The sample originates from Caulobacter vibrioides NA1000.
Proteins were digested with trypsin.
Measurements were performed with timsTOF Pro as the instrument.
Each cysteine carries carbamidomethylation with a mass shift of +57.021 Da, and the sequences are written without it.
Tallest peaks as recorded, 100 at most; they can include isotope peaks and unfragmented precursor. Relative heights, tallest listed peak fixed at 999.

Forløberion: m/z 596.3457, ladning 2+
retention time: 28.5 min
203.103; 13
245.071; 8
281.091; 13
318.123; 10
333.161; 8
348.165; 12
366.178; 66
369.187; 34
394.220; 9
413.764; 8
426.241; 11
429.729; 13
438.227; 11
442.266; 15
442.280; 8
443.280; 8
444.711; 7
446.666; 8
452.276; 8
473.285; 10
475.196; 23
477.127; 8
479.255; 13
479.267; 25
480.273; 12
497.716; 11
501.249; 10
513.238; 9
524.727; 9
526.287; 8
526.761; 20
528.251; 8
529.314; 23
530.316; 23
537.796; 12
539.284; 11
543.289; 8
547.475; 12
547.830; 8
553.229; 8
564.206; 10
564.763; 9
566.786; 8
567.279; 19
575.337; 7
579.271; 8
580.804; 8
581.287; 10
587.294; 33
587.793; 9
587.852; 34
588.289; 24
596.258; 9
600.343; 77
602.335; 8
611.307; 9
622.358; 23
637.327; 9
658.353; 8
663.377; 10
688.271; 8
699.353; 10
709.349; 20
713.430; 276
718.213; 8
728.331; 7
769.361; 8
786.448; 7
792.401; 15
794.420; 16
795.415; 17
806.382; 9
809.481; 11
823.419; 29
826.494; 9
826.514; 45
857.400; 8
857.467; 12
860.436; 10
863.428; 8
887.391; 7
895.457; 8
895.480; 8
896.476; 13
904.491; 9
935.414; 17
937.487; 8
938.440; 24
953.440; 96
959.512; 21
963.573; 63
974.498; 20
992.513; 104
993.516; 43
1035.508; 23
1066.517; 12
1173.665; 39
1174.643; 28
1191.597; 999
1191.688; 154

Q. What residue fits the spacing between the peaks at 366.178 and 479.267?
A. Difference 113.089, in line with leucine or isoleucine (L/I) (residue mass 113.084).

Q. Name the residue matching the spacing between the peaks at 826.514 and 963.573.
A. The gap equals 137.059 and corresponds to histidine (H), which has a residue mass of 137.059.

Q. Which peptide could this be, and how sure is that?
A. LDHILASPGLR
Conf.: 0.99
Alternatives: none found

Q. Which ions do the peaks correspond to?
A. 713.430 y7; 1191.688 prec; 600.343 y6; 366.178 b3; 963.573 y9; 826.514 y8; 479.267 b4; 529.314 y5; 348.165 b3-H2O; 480.273 b4 iso1; 809.481 y8-NH3; 473.285 y9-H2O 2+; 663.377 b6; 904.491 b9; 442.280 y4; 413.764 y8 2+